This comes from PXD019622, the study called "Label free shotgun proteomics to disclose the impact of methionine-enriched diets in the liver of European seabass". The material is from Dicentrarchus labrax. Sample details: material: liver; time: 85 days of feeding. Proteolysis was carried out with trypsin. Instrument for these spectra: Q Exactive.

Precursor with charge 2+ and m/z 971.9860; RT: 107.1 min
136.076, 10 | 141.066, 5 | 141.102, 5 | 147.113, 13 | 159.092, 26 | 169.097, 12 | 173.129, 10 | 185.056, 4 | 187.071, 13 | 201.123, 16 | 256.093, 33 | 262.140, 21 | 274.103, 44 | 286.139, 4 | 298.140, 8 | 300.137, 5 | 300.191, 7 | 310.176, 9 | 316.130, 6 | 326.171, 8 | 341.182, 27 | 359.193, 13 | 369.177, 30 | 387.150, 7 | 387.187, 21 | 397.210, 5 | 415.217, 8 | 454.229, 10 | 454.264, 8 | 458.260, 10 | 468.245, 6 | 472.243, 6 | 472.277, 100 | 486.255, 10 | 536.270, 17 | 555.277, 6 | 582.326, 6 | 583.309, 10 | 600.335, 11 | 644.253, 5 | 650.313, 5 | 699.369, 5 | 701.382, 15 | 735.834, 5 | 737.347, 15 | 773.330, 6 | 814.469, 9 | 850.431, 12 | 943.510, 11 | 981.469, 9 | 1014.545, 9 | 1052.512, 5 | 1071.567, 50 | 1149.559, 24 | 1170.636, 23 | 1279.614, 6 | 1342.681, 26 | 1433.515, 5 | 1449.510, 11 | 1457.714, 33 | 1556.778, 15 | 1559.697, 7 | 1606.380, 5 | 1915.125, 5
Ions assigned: y(1) (147.113), y(2) (262.140), y(4) (472.277), y(5) (600.335), y(6) (701.382), y(7) (814.469), y(8) (943.510), y(9) (1014.545), y(10) (1071.567), y(11) (1170.636), y(13) (1342.681), y(14) (1457.714), y(15) (1556.778), b(2) (187.071), b(3) (274.103), b(4) (387.187), b(5) (486.255), b(8) (773.330), y(4)-H2O (454.264), y(5)-H2O (582.326), y(5)-NH3 (583.309), b(3)-H2O (256.093), b(4)-H2O (369.177), b(5)-H2O (468.245), a(4) (359.193), a(5) (458.260), internal-SL-CO (173.129), internal-SL (201.123), internal-SLV (300.191), internal-PLD (326.171), internal-VDGD (387.150), internal-DSLV (415.217), internal-QPLD (454.229), internal-ELTQ (472.243)
Top hit: ADSLVDGDVGAELTQPLDK
Estimated probability: 0.99
Mods: none
Calculated mass: 1941.9531 Da
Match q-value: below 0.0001
Organism: Dicentrarchus labrax
Further peaks fit a co-eluting peptide: KPDDWDEDM(+15.99)DGEWEPAMISNPEYK/3 at m/z 971.74, with y(2) (310.176), b(3) (341.182), y(4) (536.270), y(5) (650.313), y(6) (737.347), y(7) (850.431), y(8) (981.469), y(9) (1052.512), y(10) (1149.559), b(12) (1449.510)